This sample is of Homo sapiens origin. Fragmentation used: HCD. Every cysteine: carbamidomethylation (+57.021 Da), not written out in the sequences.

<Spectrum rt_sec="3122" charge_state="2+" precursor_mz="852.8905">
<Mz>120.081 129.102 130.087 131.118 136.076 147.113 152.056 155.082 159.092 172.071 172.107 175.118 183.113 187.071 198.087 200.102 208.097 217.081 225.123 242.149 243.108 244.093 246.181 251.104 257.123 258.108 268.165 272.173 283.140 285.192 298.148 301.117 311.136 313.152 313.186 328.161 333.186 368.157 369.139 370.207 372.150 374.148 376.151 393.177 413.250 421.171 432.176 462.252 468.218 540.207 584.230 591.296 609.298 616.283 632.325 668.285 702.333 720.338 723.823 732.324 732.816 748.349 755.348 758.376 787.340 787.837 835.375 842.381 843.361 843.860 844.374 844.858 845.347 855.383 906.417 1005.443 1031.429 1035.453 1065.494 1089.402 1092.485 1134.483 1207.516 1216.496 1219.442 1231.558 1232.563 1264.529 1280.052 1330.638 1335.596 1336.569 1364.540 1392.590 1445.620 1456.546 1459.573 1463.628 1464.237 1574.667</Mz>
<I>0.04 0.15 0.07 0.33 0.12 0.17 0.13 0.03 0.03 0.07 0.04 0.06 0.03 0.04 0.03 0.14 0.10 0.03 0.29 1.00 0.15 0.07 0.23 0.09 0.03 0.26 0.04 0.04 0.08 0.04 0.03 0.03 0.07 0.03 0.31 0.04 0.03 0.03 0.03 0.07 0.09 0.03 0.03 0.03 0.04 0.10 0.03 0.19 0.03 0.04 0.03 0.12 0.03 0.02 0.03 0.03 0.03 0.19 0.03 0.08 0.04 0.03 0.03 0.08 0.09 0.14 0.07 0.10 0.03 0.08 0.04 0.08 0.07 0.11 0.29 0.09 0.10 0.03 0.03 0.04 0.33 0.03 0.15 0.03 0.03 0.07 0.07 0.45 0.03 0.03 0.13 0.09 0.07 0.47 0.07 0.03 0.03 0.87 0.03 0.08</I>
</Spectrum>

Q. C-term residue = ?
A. Lysine (K)

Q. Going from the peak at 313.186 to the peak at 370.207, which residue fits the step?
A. With a residue mass of 57.021, glycine (G) matches the gap of 57.021.

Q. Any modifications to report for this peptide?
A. No, nothing to report.

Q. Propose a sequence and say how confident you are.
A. {"IQAGAGDGEWEESEVK": "99%"}

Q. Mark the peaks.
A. 242.15 is b2, 1463.63 is y14, 1392.59 is y13, 1264.53 is y11, 1092.49 is y9, 313.19 is b3, 225.12 is b2-NH3, 906.42 is y7, 246.18 is y2, 462.25 is y4, 720.34 is y6, 147.11 is y1, 1207.52 is y10, 129.10 is y1-H2O, 787.84 is y15-NH3²⁺, 200.10 is int QA, 591.30 is y5, 787.34 is y15-H2O²⁺, 1574.67 is y15-NH3, 732.32 is y14²⁺, 130.09 is y1-NH3, 1445.62 is y14-H2O, 370.21 is b4, 244.09 is int AGD, 328.16 is int QAGA, 844.37 is precursor-NH3²⁺, 187.07 is int GE, 285.19 is a3, 172.11 is int QA-CO, 1459.57 is b14, 702.33 is y6-H2O, 1035.45 is y8, 257.12 is int QAG, 668.29 is y12²⁺, 217.08 is int ES, 159.09 is imm. W

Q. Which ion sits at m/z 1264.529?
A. Peak at m/z 1264.529, assigned y11: the last 11 residues (GDGEWEESEVK), charge 1+.

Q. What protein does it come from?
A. Neuroblast differentiation-associated protein AHNAK (AHNAK, Q09666), residues 5691 to 5706.